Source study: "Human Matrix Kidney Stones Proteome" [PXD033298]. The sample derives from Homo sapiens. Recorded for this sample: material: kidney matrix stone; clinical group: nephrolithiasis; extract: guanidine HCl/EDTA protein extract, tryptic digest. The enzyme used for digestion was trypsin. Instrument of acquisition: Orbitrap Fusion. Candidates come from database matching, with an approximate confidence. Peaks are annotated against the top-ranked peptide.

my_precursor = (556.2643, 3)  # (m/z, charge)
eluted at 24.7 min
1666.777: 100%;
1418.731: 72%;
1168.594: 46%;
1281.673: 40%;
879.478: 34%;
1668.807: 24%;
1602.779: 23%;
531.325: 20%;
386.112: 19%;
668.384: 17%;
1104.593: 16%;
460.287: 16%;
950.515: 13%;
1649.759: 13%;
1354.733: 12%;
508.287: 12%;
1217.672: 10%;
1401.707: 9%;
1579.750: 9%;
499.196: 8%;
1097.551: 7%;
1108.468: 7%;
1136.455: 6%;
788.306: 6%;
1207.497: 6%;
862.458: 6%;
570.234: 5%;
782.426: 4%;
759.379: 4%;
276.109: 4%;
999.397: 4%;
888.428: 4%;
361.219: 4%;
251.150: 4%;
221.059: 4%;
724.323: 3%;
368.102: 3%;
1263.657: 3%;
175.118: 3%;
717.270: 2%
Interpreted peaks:
175.12 y1 +R
361.22 y3 +VS
460.29 y4 +V
531.33 y5 +A
668.38 y6 +H
782.43 y7 +N
879.48 y8 +P
950.52 y9 +A
1097.55 y10 +M[+15.9949]
1168.59 y11 +A
1281.67 y12 +L
1418.73 y13 +H
1579.75 y14 +C[+58.0055]
386.11 b3 +SC[+58.0055]H
499.20 b4 +L
570.23 b5 +A
717.27 b6 +M[+15.9949]
788.31 b7 +A
999.40 b9 +PN
1136.46 b10 +H
1207.50 b11 +A
862.46 y8-NH3
1104.59 y11-CH4SO
1217.67 y12-CH4SO
1263.66 y12-H2O
1354.73 y13-CH4SO
1401.71 y13-NH3
368.10 b3-H2O
221.06 a2
1108.47 a10
1666.78 parent
251.15 internal-HL
Sequence: SC[+58.0055]HLAM[+15.9949]APNHAVVSR (0.90)
Protein's organism: Homo sapiens